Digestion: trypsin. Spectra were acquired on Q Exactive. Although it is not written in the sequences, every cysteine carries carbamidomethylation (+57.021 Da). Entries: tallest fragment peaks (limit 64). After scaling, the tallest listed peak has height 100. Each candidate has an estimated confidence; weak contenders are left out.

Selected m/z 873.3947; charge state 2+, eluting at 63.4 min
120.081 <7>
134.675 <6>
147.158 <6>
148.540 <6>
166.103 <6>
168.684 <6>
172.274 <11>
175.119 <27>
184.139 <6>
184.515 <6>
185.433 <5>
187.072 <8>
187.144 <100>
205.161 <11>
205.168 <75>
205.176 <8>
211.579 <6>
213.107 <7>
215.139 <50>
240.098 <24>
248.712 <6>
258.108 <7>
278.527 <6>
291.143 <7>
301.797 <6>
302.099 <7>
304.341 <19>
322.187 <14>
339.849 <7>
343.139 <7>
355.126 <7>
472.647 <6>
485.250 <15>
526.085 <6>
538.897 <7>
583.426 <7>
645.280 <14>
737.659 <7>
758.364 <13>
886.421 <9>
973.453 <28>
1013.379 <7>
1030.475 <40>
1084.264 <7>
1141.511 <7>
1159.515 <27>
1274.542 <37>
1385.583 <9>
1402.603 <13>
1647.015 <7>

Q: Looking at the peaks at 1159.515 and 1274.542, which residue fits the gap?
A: A residue mass of 115.027, that of aspartate (D), matches the observed gap of 115.027.

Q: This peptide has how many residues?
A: It has 14 residues.

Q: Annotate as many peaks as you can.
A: 175.12 y1 +R; 322.19 y2 +F; 485.25 y3 +Y; 645.28 y4 +C; 758.36 y5 +I; 886.42 y6 +Q; 973.45 y7 +S; 1030.48 y8 +G; 1159.52 y9 +E; 1274.54 y10 +D; 1402.60 y11 +Q; 215.14 b2 +TL; 1141.51 y9-H2O; 1385.58 y11-NH3; 187.14 a2; 187.07 internal EG; 240.10 internal EQ-H2O; 258.11 internal EQ; 302.10 internal DEG; 120.08 imm F

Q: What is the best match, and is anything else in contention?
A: TLEQDEGSQICYFR 99%

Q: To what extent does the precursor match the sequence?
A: Theoretical m/z = 873.3936, thus error = +1.3 ppm.

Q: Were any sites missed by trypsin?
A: No.